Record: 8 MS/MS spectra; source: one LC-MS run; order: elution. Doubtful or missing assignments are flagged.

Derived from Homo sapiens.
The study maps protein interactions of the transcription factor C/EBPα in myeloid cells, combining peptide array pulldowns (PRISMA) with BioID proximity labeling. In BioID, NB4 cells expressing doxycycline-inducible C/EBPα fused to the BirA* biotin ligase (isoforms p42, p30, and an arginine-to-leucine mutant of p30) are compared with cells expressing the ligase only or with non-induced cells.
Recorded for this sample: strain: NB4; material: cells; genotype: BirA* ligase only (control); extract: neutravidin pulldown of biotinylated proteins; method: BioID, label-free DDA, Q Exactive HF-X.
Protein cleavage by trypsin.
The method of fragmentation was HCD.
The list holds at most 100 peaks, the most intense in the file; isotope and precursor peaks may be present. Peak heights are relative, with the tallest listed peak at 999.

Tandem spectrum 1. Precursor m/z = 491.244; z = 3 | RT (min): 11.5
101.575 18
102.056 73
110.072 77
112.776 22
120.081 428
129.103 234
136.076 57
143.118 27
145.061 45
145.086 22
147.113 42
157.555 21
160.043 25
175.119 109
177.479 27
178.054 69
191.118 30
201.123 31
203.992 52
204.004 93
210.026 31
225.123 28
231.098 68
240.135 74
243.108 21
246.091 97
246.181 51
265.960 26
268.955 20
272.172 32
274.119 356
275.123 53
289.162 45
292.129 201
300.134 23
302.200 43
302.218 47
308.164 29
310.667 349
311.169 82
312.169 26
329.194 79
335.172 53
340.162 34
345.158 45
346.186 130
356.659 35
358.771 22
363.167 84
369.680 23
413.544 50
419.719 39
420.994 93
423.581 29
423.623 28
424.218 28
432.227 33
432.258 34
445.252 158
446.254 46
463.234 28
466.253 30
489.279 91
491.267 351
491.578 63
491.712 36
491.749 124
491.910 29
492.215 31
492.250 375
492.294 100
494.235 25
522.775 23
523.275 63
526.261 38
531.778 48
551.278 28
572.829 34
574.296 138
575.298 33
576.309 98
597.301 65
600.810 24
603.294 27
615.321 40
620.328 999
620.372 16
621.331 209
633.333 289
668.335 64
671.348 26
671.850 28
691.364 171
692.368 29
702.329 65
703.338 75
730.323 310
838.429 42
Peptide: KEPGGGAATEEGVNR, 0.90
Mods: none; Measured neutral mass: 1470.710 Da
Peak identities:
102.056	immonium E
145.086	y2^2+
175.119	y1
240.135	b2-18
289.162	y2
445.252	y4
446.254	y4 M+1
526.261	b6
574.296	y5
575.298	y5 M+1
597.301	b7
668.335	b8
703.338	y6
Probably co-isolated: GSFAPGHGPR/2 at m/z 491.75, with b2 145.061, y2 272.172, b3 292.129, y3 329.194, b4 363.167, y4 466.253, y5 523.275, y6 620.328, y7 691.364, y8 838.429

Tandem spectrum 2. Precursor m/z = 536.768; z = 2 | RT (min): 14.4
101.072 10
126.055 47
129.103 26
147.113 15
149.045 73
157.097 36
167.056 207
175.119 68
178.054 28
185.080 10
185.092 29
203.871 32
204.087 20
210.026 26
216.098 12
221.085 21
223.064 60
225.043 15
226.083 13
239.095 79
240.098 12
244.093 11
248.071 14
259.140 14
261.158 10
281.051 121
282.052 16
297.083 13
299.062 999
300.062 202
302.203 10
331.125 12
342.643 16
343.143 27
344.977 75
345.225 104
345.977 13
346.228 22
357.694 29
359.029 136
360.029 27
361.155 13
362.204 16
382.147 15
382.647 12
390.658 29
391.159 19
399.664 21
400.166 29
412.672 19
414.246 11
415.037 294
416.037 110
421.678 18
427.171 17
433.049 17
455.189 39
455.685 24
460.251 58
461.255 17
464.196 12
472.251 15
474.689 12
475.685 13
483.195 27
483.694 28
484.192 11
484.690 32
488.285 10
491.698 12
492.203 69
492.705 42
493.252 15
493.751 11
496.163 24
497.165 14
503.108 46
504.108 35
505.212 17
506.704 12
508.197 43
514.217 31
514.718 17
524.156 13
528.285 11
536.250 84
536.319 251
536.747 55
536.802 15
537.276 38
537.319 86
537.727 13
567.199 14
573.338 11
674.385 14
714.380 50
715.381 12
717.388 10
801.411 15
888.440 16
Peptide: SPSSPELNNK, 0.90
Mods: none; Measured neutral mass: 1071.521 Da
Peak identities:
129.103	y1-18
147.113	y1
157.097	a2
185.092	b2
261.158	y2
357.694	y6^2+
488.285	y4
493.252	y9^2+
493.751	y9^2+ M+1
714.380	y6
715.381	y6 M+1
801.411	y7
888.440	y8

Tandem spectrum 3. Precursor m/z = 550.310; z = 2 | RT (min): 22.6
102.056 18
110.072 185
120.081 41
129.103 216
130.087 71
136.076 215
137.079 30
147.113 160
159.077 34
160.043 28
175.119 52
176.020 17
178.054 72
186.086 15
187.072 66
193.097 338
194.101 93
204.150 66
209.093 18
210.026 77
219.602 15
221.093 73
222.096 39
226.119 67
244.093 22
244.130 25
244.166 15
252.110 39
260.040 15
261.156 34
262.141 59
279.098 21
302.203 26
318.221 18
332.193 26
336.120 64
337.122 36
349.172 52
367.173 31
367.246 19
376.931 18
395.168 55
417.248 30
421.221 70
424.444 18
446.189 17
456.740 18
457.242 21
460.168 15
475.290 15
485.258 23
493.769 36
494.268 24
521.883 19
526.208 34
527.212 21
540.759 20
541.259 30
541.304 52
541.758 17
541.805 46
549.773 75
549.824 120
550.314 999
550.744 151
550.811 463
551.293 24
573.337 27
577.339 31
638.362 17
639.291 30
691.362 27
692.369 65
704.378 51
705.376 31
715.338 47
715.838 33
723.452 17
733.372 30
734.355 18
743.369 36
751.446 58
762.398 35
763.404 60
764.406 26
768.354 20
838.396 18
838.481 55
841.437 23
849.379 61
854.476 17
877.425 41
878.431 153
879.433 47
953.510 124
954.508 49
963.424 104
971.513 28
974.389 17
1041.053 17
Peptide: LPRPSSLSDK, 0.99
Mods: none; Measured neutral mass: 1098.605 Da
Peak identities:
129.103	y1-18
130.087	y1-17
147.113	y1
244.130	y2-18
262.141	y2
349.172	y3
367.246	b3
485.258	y9-17^2+
493.769	y9^2+
494.268	y9^2+ M+1
541.304	prec-18^2+
541.805	prec-18^2+ M+1
550.314	prec^2+
550.811	prec^2+ M+1
638.362	b6
723.452	a7
733.372	y7
751.446	b7
838.481	b8
953.510	b9
954.508	b9 M+1
Probably co-isolated: HNDMADLER/2 at m/z 550.74, with y1 175.119, b2 252.110, y3 417.248, y6 734.355, y7 849.379, y8 963.424

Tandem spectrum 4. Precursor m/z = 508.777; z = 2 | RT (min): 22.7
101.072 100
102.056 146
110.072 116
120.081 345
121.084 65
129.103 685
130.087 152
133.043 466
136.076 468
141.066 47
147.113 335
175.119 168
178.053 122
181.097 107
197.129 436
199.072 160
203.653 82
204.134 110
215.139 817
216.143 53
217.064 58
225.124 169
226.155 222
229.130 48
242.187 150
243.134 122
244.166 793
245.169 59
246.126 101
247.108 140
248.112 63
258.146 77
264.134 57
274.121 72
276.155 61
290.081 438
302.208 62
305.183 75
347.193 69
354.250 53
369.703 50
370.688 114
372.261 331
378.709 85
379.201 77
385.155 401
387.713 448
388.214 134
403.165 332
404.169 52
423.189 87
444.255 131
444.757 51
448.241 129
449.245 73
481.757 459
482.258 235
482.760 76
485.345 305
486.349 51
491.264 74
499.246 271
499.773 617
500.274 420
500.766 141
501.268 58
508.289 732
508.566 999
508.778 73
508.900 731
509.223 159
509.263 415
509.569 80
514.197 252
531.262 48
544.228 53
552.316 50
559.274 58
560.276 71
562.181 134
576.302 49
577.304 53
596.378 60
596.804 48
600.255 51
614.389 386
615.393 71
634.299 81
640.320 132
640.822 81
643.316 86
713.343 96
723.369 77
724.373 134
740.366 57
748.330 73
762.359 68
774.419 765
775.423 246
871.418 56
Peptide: ELC[Carbamidomethyl]ELKPK, 0.99
Mods: carbamidomethylation on C3; Measured neutral mass: 1015.539 Da
Peak identities:
102.056	a1
129.103	y1-18
130.087	y1-17
133.043	immonium C(cam)
147.113	y1
215.139	a2
216.143	a2 M+1
225.124	b2-18
226.155	y2-18
242.187	int. LK
243.134	b2
244.166	y2
245.169	y2 M+1
246.126	int. LC[Carbamidomethyl]-28
274.121	int. LC[Carbamidomethyl]
290.081	int. C[Carbamidomethyl]E
354.250	y3-18
372.261	y3
378.709	y6-18^2+
379.201	y6-17^2+
385.155	b3-18
387.713	y6^2+
388.214	y6^2+ M+1
403.165	b3
404.169	b3 M+1
444.255	y7^2+
444.757	y7^2+ M+1
485.345	y4
486.349	y4 M+1
499.773	prec-18^2+
500.274	prec-18^2+ M+1
508.778	prec^2+
514.197	b4-18
531.262	int. C[Carbamidomethyl]ELK
596.378	y5-18
614.389	y5
615.393	y5 M+1
774.419	y6
775.423	y6 M+1
Probably co-isolated: QYFQTAEK/2 at m/z 507.75, with y2 276.155, y3 347.193, y4 448.241, y5 576.302, y6 723.369

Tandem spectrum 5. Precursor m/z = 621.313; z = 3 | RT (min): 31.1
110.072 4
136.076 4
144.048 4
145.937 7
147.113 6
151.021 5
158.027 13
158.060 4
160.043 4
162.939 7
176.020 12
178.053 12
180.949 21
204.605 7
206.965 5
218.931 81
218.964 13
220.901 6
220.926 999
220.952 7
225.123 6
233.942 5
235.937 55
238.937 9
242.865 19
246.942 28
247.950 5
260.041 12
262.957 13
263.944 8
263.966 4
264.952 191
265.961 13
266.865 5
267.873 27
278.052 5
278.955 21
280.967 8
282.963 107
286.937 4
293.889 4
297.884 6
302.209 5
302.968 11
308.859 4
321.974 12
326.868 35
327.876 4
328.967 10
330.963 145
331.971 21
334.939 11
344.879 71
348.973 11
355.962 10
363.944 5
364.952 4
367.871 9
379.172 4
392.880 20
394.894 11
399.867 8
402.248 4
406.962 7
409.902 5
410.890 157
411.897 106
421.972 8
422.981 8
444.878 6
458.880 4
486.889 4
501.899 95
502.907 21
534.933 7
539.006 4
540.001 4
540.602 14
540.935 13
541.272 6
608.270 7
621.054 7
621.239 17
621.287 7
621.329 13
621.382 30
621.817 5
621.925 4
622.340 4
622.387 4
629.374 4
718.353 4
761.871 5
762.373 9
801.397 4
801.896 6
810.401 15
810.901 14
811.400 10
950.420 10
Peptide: [Acetyl]-SLPSGHTTGHTDQVVQR, 0.60
Measured neutral mass: 1860.917 Da
Peak identities:
110.072	immonium H
225.123	b2-18
402.248	y3
540.602	y15^3+
540.935	y15^3+ M+1
541.272	y15^3+ M+2
608.270	b12-18^2+
629.374	y5
718.353	y13^2+
761.871	y14^2+
801.397	y15-18^2+
801.896	y15-17^2+
810.401	y15^2+
810.901	y15^2+ M+1
811.400	y15^2+ M+2

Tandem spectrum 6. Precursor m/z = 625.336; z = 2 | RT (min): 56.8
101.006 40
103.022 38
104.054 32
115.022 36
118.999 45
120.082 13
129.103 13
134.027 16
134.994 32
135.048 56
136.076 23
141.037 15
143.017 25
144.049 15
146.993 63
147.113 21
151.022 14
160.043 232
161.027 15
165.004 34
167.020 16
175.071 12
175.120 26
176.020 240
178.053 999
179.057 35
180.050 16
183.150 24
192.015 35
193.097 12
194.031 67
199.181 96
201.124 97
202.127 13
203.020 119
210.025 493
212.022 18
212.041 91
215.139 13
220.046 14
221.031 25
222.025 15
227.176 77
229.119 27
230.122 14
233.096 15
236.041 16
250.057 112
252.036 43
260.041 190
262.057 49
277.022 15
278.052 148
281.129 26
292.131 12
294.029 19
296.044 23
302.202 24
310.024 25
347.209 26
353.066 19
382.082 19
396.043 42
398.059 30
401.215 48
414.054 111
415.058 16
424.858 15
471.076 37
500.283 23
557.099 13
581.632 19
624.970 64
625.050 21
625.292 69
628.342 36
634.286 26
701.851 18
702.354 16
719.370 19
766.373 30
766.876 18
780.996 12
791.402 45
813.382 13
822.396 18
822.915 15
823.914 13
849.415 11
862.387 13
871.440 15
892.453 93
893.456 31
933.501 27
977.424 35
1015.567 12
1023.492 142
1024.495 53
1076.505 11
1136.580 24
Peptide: ILMTYQVPER, 0.90
Mods: none; Measured neutral mass: 1248.657 Da
Peak identities:
104.054	immonium M
136.076	immonium Y
175.120	y1
199.181	a2
227.176	b2
401.215	y3
500.283	y4
628.342	y5
791.402	y6
892.453	y7
893.456	y7 M+1
1023.492	y8
1024.495	y8 M+1
1136.580	y9

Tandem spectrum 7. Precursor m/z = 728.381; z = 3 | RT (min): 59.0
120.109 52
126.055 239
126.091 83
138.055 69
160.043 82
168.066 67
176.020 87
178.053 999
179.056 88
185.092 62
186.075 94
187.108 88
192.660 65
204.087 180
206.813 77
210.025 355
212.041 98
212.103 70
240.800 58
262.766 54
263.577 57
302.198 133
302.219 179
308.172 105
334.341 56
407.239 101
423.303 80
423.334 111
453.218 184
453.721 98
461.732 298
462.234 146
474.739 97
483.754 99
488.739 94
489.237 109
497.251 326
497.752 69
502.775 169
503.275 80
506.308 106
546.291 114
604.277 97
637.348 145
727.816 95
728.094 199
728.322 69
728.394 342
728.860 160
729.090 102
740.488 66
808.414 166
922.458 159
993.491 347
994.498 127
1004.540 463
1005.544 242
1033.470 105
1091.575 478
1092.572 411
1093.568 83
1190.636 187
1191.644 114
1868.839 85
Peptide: LGHVVMGNNAVSPYQQVIEK, 0.90
Mods: none; Measured neutral mass: 2182.121 Da
Peak identities:
185.092	int. SP
187.108	int. VS
308.172	b3
407.239	b4
453.218	b9-17^2+
453.721	b9-17^2+ M+1
461.732	b9^2+
462.234	b9^2+ M+1
488.739	b10-17^2+
489.237	b10-17^2+ M+1
497.251	b10^2+
497.752	b10^2+ M+1
502.775	y8^2+
503.275	y8^2+ M+1
506.308	b5
546.291	y9^2+
637.348	b6
808.414	b8
922.458	b9
993.491	b10
994.498	b10 M+1
1004.540	y8
1005.544	y8 M+1
1091.575	y9
1092.572	y9 M+1
1093.568	y9 M+2
1190.636	y10
1191.644	y10 M+1

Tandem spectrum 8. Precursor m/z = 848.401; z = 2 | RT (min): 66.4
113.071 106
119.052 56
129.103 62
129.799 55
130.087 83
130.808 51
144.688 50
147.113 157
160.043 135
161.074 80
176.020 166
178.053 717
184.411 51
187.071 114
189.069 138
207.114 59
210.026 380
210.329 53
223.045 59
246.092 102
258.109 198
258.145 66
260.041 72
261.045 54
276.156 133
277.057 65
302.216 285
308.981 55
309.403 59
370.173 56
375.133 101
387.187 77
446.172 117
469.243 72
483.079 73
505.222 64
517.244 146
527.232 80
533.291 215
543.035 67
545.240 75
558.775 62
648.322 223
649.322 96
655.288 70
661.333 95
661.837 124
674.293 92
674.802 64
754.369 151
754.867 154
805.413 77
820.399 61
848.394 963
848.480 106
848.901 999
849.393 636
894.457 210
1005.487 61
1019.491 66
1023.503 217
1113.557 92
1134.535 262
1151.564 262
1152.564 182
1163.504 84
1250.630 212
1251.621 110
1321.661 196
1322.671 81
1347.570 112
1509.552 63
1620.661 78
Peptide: GMGEAVQEFVDKEEK, 0.99
Mods: none; Measured neutral mass: 1694.787 Da
Peak identities:
129.103	y1-18
130.087	y1-17
147.113	y1
161.074	a2
187.071	int. GE
189.069	b2
246.092	b3
258.109	int. QE
258.145	y2-18
276.156	y2
375.133	b4
387.187	y3-18
446.172	b5
517.244	a6
527.232	b6-18
533.291	y4
545.240	b6
648.322	y5
649.322	y5 M+1
655.288	b7-18
661.333	y11^2+
661.837	y11^2+ M+1
754.369	y13^2+
754.867	y13^2+ M+1
848.394	prec^2+
848.901	prec^2+ M+1
894.457	y7
1005.487	y8-18
1023.503	y8
1134.535	y9-17
1151.564	y9
1152.564	y9 M+1
1163.504	b11
1250.630	y10
1321.661	y11
1322.671	y11 M+1